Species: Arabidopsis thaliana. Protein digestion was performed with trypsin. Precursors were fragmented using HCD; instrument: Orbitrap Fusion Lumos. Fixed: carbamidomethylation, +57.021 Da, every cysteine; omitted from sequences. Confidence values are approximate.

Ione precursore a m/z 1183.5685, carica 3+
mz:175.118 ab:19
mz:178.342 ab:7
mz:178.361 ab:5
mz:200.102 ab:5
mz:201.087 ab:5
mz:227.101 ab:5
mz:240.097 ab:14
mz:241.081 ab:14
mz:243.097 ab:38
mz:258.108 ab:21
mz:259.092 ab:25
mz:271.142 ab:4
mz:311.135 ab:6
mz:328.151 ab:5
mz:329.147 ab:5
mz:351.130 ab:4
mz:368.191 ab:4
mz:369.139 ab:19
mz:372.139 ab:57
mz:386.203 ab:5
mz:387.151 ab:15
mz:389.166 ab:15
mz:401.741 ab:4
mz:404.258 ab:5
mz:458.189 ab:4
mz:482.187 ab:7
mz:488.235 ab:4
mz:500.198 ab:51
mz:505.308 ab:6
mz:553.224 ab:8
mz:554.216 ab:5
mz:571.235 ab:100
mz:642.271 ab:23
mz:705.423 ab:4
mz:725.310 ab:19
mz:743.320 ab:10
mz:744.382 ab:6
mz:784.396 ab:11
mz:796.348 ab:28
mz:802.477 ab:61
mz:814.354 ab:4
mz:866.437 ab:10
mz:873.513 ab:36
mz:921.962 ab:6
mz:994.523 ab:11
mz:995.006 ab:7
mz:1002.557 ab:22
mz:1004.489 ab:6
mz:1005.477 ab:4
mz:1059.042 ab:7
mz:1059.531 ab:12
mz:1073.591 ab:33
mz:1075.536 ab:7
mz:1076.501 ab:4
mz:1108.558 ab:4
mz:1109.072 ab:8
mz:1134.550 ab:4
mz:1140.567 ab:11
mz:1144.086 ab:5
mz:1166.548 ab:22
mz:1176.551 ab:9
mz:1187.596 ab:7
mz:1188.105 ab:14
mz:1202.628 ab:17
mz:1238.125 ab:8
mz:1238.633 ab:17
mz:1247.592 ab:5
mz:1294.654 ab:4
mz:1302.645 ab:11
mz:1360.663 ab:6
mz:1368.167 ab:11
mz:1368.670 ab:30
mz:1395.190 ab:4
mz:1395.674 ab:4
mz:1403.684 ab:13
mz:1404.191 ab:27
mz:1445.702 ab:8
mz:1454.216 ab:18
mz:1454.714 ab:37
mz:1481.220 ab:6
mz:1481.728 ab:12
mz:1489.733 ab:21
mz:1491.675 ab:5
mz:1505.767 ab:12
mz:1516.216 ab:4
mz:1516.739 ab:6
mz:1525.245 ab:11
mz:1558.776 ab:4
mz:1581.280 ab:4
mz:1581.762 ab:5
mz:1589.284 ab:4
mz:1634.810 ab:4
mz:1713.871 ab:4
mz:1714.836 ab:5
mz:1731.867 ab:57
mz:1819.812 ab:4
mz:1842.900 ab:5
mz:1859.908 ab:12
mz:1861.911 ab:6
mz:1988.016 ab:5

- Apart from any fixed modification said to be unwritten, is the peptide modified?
  Yes. Modification(s): acetylation on the N-terminus.

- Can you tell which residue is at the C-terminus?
  Arginine (R).

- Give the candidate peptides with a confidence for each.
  {"(+42.01)-AEEQAATAMETSAVEKQPETTTEAEAPSLTTKR": "firm"}

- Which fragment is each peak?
  175.118 = y1, 404.258 = y3, 505.308 = y4, 705.423 = y6, 802.477 = y7, 401.741 = y7^2+, 873.513 = y8, 1002.557 = y9, 1073.591 = y10, 1202.628 = y11, 1505.767 = y14, 1634.810 = y15, 1731.867 = y16, 866.437 = y16^2+, 1859.908 = y17, 1988.016 = y18, 994.523 = y18^2+, 1059.042 = y19^2+, 1108.558 = y20^2+, 1144.086 = y21^2+, 1187.596 = y22^2+, 1238.125 = y23^2+, 1302.645 = y24^2+, 1368.167 = y25^2+, 1403.684 = y26^2+, 1454.216 = y27^2+, 1489.733 = y28^2+, 1525.245 = y29^2+, 1589.284 = y30^2+, 243.097 = b2, 372.139 = b3, 500.198 = b4, 571.235 = b5, 642.271 = b6, 743.320 = b7, 814.354 = b8, 744.382 = y14-18^2+, 1713.871 = y16-18, 1714.836 = y16-17, 1842.900 = y17-17, 921.962 = y17-17^2+, 1395.190 = y26-17^2+, 1445.702 = y27-17^2+, 1481.220 = y28-17^2+, 1516.739 = y29-17^2+, 482.187 = b4-18, 553.224 = b5-18, 725.310 = b7-18, 796.348 = b8-18, 200.102 = int QA, 201.087 = int EA, 227.101 = int PE, 240.097 = int EQ-18, 241.081 = int EE-18, 258.108 = int EQ, 259.092 = int EE, 311.135 = int EQA-18, 328.151 = int PET, 329.147 = int EQA, 368.191 = int EKQ-18, 369.139 = int EEQ-18, 386.203 = int EKQ, 387.151 = int EEQ, 389.166 = int ETSA, 458.189 = int EEQA, 1188.105 = y22^2+ 13C, 1238.633 = y23^2+ 13C, 1368.670 = y25^2+ 13C, 1404.191 = y26^2+ 13C, 1454.714 = y27^2+ 13C, 1481.728 = y28-17^2+ 13C

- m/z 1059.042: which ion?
  m/z 1059.042 is assigned as y19^2+, that is, the last 19 residues (EKQPETTTEAEAPSLTTKR), charge 2+.

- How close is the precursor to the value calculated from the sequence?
  A theoretical m/z of 1183.5685 puts the error at 0.0 ppm.